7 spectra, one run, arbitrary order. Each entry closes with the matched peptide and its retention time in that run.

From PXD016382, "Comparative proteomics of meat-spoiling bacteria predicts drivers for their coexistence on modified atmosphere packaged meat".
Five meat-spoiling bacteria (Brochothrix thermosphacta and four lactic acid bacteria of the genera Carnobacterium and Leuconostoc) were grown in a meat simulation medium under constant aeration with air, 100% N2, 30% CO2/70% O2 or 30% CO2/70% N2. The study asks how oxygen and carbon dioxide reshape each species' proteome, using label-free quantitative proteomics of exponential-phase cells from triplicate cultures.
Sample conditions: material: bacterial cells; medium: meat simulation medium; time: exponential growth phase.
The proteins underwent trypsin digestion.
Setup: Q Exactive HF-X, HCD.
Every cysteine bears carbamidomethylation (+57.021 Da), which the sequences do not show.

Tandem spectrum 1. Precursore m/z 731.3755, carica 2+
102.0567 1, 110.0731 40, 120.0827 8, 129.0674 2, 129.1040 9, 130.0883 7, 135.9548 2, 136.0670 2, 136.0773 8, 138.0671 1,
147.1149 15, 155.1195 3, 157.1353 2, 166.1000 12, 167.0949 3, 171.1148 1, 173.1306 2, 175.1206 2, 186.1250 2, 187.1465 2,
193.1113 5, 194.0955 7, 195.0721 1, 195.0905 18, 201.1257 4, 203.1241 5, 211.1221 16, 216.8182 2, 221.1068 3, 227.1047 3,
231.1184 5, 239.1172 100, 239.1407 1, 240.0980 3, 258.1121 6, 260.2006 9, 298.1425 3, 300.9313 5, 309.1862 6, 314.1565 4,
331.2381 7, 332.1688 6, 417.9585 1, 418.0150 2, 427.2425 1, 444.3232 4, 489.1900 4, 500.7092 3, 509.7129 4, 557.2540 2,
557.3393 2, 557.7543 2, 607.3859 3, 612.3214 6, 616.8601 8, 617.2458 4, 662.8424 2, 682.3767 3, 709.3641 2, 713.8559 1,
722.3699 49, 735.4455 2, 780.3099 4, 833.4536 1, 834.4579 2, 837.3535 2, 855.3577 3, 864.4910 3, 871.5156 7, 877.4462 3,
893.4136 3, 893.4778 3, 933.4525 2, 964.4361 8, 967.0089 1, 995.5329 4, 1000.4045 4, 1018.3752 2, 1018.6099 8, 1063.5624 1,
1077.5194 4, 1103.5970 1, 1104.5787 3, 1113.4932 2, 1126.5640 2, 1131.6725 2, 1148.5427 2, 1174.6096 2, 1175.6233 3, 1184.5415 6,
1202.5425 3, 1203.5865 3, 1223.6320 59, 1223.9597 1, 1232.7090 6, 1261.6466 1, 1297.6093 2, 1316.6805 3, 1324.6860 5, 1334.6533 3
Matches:
- HTPMMEQYLAIK 99%
Peaks accounted for: 239.12 [b2], 1223.63 [y10], 722.37 [precursor-H2O++], 110.07 [immonium H], 211.12 [a2], 147.11 [y1], 129.10 [y1-H2O], 260.20 [y2], 136.08 [immonium Y], 130.09 [y1-NH3], 331.24 [y3], 612.32 [y10++], 1184.54 [b10-H2O], 258.11 [internal EQ], 1324.69 [y11], 617.25 [internal PMMEQ], 780.31 [internal PMMEQY], 995.53 [y8], 1000.40 [b8-H2O], 509.71 [b8++], 444.32 [y4], 489.19 [internal PMME], 500.71 [b8-H2O++], 1202.54 [b10], 864.49 [y7], 221.11 [b2-H2O], 240.10 [internal EQ-H2O], 607.39 [y5], 855.36 [b7], 1126.56 [y9], 735.45 [y6], 1113.49 [b9-H2O], 662.84 [y11++], 1297.61 [b11-H2O], 837.35 [b7-H2O], 557.75 [b9-NH3++], 557.25 [b9-H2O++], 102.06 [immonium E]
Recorded at 46.5 min

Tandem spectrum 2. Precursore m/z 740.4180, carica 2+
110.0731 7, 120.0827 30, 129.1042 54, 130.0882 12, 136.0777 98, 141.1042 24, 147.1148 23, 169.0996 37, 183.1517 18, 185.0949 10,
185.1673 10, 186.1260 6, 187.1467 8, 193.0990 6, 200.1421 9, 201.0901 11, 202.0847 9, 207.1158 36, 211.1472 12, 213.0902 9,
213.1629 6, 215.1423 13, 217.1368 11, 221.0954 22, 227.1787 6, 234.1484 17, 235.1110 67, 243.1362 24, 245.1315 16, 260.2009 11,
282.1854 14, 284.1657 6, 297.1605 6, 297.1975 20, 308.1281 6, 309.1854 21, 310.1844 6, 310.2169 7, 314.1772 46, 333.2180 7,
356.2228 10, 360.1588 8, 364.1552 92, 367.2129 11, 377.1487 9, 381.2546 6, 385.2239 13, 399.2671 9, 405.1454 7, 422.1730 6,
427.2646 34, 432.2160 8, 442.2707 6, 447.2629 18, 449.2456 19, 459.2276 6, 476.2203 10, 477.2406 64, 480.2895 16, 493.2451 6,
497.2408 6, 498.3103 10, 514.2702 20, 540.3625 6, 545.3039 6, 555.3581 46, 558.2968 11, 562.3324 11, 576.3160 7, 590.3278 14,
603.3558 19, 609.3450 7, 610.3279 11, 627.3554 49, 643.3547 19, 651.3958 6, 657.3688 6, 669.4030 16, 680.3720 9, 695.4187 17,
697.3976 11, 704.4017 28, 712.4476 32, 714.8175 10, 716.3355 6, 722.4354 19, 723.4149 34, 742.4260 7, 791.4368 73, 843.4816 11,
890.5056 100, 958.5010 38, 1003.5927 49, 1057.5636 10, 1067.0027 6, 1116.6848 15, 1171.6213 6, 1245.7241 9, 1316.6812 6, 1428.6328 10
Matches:
- YAELIVSTGVNVSK 99%
Peaks accounted for: 890.51 [y9], 136.08 [immonium Y], 364.16 [b3], 791.44 [y8], 235.11 [b2], 477.24 [b4], 129.10 [y1-H2O], 1003.59 [y10], 314.18 [internal AEL], 207.12 [a2], 427.26 [internal AELI], 704.40 [y7], 147.11 [y1], 603.36 [y6], 449.25 [a4], 447.26 [y4], 234.15 [y2], 1116.68 [y11], 590.33 [b5], 130.09 [y1-NH3], 562.33 [a5], 356.22 [internal ELI], 1245.72 [y12], 333.22 [y3], 1316.68 [b13-NH3], 459.23 [b4-H2O]
Recorded at 48.6 min

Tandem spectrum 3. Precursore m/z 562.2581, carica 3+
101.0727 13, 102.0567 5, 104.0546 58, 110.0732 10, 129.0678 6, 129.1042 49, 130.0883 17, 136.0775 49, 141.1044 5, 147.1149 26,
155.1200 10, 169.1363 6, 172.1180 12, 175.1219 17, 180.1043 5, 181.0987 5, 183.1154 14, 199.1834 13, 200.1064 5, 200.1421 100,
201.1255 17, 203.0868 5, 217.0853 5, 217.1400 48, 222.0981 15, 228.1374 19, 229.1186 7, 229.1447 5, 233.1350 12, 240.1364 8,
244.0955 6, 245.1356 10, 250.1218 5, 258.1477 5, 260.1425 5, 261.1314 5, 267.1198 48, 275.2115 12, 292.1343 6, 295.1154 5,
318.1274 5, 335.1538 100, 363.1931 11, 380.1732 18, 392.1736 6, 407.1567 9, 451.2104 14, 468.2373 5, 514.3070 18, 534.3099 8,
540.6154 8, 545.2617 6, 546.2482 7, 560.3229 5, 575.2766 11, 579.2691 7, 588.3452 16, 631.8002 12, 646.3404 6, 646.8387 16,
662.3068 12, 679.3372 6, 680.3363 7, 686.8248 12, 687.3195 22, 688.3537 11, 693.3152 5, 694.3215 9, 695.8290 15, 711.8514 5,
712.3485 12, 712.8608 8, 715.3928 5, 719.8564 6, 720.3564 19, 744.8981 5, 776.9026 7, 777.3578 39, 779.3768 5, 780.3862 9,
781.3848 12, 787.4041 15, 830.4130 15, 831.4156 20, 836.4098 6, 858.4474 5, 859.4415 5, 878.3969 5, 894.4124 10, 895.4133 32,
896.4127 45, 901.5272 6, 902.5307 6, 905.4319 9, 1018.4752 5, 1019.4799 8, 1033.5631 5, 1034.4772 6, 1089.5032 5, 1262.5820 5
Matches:
- MYQDLEKDSPDSEK 99%
Peaks accounted for: 104.05 [immonium M], 129.10 [y1-H2O], 136.08 [immonium Y], 267.12 [a2], 777.36 [y13++], 147.11 [y1], 687.32 [y12-NH3++], 130.09 [y1-NH3], 695.83 [y12++], 101.07 [immonium Q], 662.31 [y6], 686.82 [y12-H2O++], 631.80 [y11++], 575.28 [y5], 363.19 [y3], 905.43 [y8], 1034.48 [y9], 295.12 [b2], 102.06 [immonium E], 258.15 [y2-H2O], 1262.58 [y11]
Recorded at 32.0 min

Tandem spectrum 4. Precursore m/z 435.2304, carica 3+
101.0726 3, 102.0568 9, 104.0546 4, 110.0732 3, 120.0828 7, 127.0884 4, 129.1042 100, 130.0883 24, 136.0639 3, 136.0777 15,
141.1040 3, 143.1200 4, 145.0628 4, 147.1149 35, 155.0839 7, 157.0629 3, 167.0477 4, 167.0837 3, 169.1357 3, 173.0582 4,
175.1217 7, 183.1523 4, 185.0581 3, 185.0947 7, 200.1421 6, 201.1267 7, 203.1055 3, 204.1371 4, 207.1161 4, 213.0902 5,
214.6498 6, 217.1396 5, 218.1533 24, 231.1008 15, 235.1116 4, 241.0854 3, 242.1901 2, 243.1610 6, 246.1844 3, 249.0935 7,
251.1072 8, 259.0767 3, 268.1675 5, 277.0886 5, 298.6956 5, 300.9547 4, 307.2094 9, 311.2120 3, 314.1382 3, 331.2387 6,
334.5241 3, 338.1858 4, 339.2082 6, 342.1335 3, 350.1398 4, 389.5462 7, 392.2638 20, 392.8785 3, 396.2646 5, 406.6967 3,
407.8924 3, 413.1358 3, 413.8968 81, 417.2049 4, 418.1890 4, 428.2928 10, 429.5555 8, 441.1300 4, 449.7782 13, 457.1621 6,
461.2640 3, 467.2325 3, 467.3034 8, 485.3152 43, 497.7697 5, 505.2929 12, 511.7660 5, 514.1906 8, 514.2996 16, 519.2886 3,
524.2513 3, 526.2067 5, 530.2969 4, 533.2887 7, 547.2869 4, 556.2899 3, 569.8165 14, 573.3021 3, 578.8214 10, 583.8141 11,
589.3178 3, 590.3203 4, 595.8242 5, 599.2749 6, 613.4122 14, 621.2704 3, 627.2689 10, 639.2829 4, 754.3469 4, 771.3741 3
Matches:
- M[Oxidation]EEDGLKGPIAK 99%
Peaks accounted for: 129.10 [y1-H2O], 413.90 [precursor-CH4SO+++], 485.32 [y5], 147.11 [y1], 130.09 [y1-NH3], 218.15 [y2], 392.26 [y8++], 514.30 [y10++], 569.82 [y11-H2O++], 613.41 [y6], 449.78 [y9++], 505.29 [y10-H2O++], 627.27 [b6-CH4SO], 428.29 [y4], 578.82 [y11++], 102.06 [immonium E], 307.21 [y6++], 429.56 [precursor-NH3+++], 201.13 [y2-NH3], 249.09 [a2], 243.16 [y5++], 200.14 [y2-H2O], 331.24 [y3], 457.16 [b4-CH4SO], 214.65 [y4++], 339.21 [internal GPIA], 213.09 [b2-CH4SO], 396.26 [internal LKGP], 268.17 [internal GPI], 277.09 [b2], 298.70 [y6-NH3++], 104.05 [immonium M], 342.13 [b3-CH4SO], 259.08 [b2-H2O]
Recorded at 30.9 min

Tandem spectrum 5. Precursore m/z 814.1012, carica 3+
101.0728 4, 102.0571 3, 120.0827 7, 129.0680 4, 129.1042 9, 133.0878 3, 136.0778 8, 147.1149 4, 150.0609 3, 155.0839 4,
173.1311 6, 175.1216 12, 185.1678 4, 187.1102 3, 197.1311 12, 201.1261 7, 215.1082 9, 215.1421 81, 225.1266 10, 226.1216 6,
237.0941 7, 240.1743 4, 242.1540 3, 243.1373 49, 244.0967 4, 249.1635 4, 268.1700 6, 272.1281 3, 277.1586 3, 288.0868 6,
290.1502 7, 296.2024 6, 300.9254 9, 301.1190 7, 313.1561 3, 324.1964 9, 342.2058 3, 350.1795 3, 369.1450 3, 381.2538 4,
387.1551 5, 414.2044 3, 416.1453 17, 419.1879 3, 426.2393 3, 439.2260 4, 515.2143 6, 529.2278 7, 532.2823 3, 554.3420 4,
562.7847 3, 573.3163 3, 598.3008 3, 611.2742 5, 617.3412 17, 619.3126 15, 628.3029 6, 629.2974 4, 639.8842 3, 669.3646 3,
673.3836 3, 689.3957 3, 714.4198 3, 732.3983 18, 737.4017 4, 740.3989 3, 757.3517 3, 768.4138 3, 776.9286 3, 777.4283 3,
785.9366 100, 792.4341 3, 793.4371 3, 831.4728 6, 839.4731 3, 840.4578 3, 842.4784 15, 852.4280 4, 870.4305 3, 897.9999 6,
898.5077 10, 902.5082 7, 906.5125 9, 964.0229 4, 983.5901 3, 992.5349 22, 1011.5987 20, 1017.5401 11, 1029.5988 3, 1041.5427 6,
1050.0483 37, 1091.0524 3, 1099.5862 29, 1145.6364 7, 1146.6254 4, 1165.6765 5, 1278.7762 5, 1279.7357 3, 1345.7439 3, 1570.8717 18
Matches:
- EIVDGDQIPQSLKDAVISIEDR 99%
Peaks accounted for: 785.94 [y14++], 215.14 [a2], 243.14 [b2], 1050.05 [y19++], 1099.59 [y20++], 992.53 [y18++], 1570.87 [y14], 732.40 [y6], 416.15 [internal DGDQ], 842.48 [y15++], 619.31 [y5], 175.12 [y1], 1017.54 [y9], 225.13 [b2-H2O], 898.51 [y16-NH3++ M+1], 324.20 [b3-H2O], 906.51 [y16++], 201.13 [internal SL], 301.12 [internal GDQ], 1145.64 [y10], 902.51 [y8], 290.15 [y2], 288.09 [internal DGD], 898.00 [y16-NH3++], 1041.54 [y19-NH3++], 173.13 [internal SL-CO], 831.47 [y7], 226.12 [internal PQ], 611.27 [b6-H2O], 387.16 [internal VDGD], 101.07 [immonium Q], 964.02 [y17++], 439.23 [b4-H2O], 244.10 [internal DQ], 852.43 [b8-H2O], 737.40 [y13++], 342.21 [b3], 242.15 [internal QI], 272.13 [internal VDG], 102.06 [a1], 532.28 [y4], 419.19 [y3], 1345.74 [y12], 669.36 [internal PQSLKD], 673.38 [y12++], 426.24 [internal IPQS], 313.16 [internal PQS], 777.43 [y14-NH3++], 573.32 [y10++], 414.20 [internal GDQI], 757.35 [b7], 776.93 [y14-H2O++], 870.43 [b8]
Recorded at 60.1 min

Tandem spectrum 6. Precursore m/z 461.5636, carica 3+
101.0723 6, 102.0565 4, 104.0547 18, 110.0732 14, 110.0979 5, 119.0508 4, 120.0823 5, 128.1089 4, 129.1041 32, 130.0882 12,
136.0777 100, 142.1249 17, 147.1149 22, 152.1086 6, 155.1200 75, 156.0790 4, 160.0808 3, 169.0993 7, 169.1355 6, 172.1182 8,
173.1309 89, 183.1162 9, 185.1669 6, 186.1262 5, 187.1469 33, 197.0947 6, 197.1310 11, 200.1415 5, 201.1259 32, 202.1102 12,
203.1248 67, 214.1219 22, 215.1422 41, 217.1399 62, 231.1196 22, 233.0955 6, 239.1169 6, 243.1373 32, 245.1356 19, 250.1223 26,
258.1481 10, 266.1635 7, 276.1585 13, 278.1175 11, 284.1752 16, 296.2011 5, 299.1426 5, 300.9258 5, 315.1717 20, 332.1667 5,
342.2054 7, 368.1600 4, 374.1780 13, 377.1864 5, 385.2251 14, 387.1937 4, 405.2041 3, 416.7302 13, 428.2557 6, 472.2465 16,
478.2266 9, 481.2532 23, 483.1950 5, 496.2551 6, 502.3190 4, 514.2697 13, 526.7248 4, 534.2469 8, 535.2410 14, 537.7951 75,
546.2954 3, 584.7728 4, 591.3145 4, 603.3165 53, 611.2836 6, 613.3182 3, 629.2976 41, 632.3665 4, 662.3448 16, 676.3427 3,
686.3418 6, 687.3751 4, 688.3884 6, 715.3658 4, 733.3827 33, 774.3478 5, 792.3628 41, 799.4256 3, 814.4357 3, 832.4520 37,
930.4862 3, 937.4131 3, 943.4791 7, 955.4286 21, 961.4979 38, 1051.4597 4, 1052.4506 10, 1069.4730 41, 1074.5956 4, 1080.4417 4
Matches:
- ITVNYYDETHK 99%
Peaks accounted for: 136.08 [immonium Y], 1069.47 [y8], 629.30 [y5], 215.14 [b2], 792.36 [y6], 187.15 [a2], 129.10 [y1-H2O], 147.11 [y1], 955.43 [y7], 315.17 [internal TVN], 284.18 [y2], 110.07 [immonium H], 385.23 [y3], 535.24 [y8++], 514.27 [y4], 130.09 [y1-NH3], 197.13 [b2-H2O], 1052.45 [y8-NH3], 266.16 [y2-H2O], 496.26 [y4-H2O], 611.28 [y5-H2O], 428.26 [b4], 296.20 [b3-H2O], 774.35 [y6-H2O], 377.19 [internal VNY], 102.06 [immonium E], 526.72 [y8-NH3++], 1051.46 [y8-H2O], 584.77 [y9++], 368.16 [internal ETH], 937.41 [y7-H2O]
Recorded at 34.1 min

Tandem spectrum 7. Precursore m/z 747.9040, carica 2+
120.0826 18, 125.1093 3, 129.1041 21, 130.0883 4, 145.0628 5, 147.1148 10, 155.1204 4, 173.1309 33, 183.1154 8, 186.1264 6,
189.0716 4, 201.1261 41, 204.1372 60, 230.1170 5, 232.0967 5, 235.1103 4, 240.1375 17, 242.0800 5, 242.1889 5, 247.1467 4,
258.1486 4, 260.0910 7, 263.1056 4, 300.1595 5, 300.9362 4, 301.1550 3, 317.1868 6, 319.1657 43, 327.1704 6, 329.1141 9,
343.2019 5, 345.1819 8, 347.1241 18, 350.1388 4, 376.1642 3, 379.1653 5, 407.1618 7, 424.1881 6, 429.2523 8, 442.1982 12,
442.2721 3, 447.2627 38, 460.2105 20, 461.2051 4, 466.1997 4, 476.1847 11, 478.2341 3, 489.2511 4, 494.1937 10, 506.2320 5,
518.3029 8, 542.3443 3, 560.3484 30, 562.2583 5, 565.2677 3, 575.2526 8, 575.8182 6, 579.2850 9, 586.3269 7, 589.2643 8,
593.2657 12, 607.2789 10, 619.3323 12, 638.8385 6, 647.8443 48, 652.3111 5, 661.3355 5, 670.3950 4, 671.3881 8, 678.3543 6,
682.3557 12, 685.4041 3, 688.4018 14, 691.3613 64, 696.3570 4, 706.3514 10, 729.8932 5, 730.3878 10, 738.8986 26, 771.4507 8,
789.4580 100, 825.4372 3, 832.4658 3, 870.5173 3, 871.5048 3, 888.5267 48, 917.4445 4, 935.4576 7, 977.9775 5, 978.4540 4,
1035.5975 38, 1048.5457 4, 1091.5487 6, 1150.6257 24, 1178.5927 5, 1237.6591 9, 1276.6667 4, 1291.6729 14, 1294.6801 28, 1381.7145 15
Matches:
- LSGSDFVTQLKDGK 99%
Peaks accounted for: 789.46 [y7], 691.36 [y13++], 204.14 [y2], 888.53 [y8], 647.84 [y12++], 319.17 [y3], 201.13 [b2], 1035.60 [y9], 447.26 [y4], 173.13 [a2], 560.35 [y5], 1294.68 [y12], 738.90 [precursor-H2O++], 1150.63 [y10], 129.10 [y1-H2O], 460.21 [b5], 120.08 [immonium F], 347.12 [internal SGSD], 240.14 [b3-H2O], 1381.71 [y13], 688.40 [y6], 1291.67 [b12], 619.33 [y11++], 442.20 [b5-H2O], 682.36 [y13-H2O++], 147.11 [y1], 607.28 [b6], 706.35 [b7], 1237.66 [y11], 579.29 [a6], 589.26 [b6-H2O], 671.39 [y6-NH3], 429.25 [y4-H2O], 518.30 [y9++], 345.18 [b4], 771.45 [y7-H2O], 183.12 [b2-H2O], 935.46 [b9], 260.09 [internal GSD], 407.16 [internal GSDF], 638.84 [y12-H2O++], 186.13 [y2-H2O], 678.35 [a7], 575.82 [y10++], 317.19 [a4], 327.17 [b4-H2O], 145.06 [internal SG], 242.08 [internal GSD-H2O], 343.20 [internal TQL], 242.19 [internal LK], 232.10 [internal SGS], 230.12 [internal TQ], 1048.55 [b10], 130.09 [y1-NH3], 263.11 [internal DF], 670.40 [y6-H2O], 350.14 [internal SDF], 917.44 [b9-H2O], 247.15 [internal FV], 258.15 [b3], 235.11 [internal DF-CO], 1276.67 [y12-H2O], 870.52 [y8-H2O], 871.50 [y8-NH3], 442.27 [internal VTQL], 301.16 [y3-H2O]
Recorded at 43.4 min